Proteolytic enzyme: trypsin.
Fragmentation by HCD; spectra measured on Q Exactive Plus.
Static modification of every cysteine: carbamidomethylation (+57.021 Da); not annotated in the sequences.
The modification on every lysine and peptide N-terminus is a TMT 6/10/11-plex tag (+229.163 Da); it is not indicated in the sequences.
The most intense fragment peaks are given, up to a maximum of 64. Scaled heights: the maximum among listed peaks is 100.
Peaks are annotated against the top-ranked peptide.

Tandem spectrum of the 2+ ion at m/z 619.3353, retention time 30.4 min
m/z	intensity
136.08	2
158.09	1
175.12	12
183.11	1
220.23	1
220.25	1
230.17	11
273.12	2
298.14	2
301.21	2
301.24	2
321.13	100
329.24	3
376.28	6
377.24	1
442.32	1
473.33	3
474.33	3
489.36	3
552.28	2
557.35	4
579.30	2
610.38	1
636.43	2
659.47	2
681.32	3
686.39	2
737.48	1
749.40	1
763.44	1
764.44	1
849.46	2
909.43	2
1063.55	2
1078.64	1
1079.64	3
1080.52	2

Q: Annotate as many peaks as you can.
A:
| m/z | ion |
|---|---|
| 136.08 | imm Y |
| 158.09 | y1-NH3 |
| 175.12 | y1 |
| 230.17 | intact tag |
| 273.12 | y2-NH3 |
| 301.24 | a1 |
| 329.24 | b1 |
| 442.32 | b2 |
| 552.28 | y4 |
| 557.35 | b3 |
| 681.32 | y5 |
| 686.39 | b4 |
| 849.46 | b5 |
| 909.43 | y7 |
| 1063.55 | b7 |

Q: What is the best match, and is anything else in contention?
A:
- VLDEYVDR	very strong

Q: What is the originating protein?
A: ABC-type uncharacterized transport system domain-containing protein (E8L03_16260, A0ABX6NJS9), residues 213 to 220; it is shared, with other genes numbering 1.